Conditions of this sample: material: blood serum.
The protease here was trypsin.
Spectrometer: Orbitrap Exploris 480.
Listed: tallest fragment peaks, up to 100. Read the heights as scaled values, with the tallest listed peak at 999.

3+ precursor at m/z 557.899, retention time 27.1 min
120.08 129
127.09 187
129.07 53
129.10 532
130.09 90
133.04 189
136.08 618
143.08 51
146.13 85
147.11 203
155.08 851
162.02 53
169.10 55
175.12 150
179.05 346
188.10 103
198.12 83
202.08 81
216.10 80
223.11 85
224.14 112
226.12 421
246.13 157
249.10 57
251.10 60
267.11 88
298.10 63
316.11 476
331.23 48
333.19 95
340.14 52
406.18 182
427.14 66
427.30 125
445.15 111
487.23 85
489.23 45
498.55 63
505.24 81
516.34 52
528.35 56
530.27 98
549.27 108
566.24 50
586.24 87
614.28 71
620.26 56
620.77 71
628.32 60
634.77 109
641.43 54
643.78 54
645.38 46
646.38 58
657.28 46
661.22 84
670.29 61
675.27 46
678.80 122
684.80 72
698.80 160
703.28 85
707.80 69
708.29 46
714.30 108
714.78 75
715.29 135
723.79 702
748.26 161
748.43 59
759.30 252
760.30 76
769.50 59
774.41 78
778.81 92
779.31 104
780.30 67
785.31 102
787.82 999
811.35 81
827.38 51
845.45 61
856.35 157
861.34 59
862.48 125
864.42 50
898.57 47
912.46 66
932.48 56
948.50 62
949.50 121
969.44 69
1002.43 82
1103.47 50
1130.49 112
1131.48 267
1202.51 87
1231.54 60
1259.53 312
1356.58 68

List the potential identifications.
PGAPC[Carbamidomethyl]RGDISSEEHC[Carbamidomethyl] (very strong, 99%)

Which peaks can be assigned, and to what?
{"y1": 179.05, "y2": 316.11, "y3": 445.15, "y5": 661.22, "y6": 748.26, "y7": 861.34, "y11²⁺": 675.27, "y12²⁺": 723.79, "y13²⁺": 759.30, "y14²⁺": 787.82, "b2": 155.08, "b3": 226.12, "b8": 811.35, "b8²⁺": 406.18, "b12²⁺": 614.28, "b13": 1356.58, "b13²⁺": 678.80, "y2-H2O": 298.10, "y3-H2O": 427.14, "y10-H2O²⁺": 586.24, "y12-H2O²⁺": 714.78, "y14-H2O²⁺": 778.81, "y14-NH3²⁺": 779.31, "b13-NH3²⁺": 670.29, "a2": 127.09, "a3": 198.12, "internal GA": 129.07, "internal AP": 169.10, "internal EH-H2O": 249.10, "internal EH": 267.11, "immonium C(cam)": 133.04}

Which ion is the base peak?
m/z 787.82 is y14²⁺: the last 14 residues (GAPCRGDISSEEHC), charge 2+.

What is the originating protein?
Complement component C9 (A0A8C4F532), residues 640 to 654.

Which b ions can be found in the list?
b2, b3, b8, b12 and b13.

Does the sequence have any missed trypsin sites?
The number of missed sites is 1: after R6.